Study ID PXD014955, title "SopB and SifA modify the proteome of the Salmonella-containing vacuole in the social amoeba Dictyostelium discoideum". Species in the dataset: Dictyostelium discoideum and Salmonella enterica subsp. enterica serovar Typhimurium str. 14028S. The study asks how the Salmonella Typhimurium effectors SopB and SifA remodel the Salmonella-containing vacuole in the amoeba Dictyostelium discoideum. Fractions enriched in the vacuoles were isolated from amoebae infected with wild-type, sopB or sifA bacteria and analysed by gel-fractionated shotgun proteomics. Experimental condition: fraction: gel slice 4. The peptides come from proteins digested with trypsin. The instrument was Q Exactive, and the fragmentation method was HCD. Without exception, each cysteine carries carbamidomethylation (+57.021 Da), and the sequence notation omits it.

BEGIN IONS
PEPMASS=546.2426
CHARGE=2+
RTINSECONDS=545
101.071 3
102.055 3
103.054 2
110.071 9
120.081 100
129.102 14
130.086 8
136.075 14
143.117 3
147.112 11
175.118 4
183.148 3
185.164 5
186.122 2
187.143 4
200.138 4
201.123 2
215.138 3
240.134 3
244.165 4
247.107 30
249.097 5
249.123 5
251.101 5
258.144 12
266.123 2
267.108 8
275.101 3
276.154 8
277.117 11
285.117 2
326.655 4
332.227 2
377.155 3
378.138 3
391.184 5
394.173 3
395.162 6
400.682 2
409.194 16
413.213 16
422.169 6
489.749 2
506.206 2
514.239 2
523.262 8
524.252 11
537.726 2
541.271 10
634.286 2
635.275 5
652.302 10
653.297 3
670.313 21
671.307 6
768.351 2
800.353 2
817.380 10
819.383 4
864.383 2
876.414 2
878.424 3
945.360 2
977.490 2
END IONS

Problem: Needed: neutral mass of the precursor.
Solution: The value is 1090.471 Da, the product of (m/z − 1.00728) and 2.

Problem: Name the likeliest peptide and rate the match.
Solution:
- [Gln->pyro-Glu]-QYFEQHEK (0.99)

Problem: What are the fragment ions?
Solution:
y1 +K	147.11
y2 +E	276.15
y3 +H	413.21
y4 +Q	541.27
y5 +E	670.31
y6 +F	817.38
y6++	409.19
b2 +[Gln->pyro-Glu]-QY	275.10
b3 +F	422.17
y1-H2O	129.10
y1-NH3	130.09
y2-H2O	258.14
y4-H2O	523.26
y5-H2O	652.30
y5-H2O++	326.66
y6-NH3	800.35
y6-NH3++	400.68
a2	247.11
a3	394.17
precursor-NH3++	537.73
int. HE-H2O	249.10
int. FE-CO	249.12
int. QH	266.12
int. HE	267.11
int. FE	277.12
int. EQH-H2O	377.16
int. EQH	395.16
imm Q	101.07
imm E	102.06
imm H	110.07
imm F	120.08
imm Y	136.08

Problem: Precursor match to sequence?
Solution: The m/z should be 546.2433 in theory, so the error is -1.2 ppm.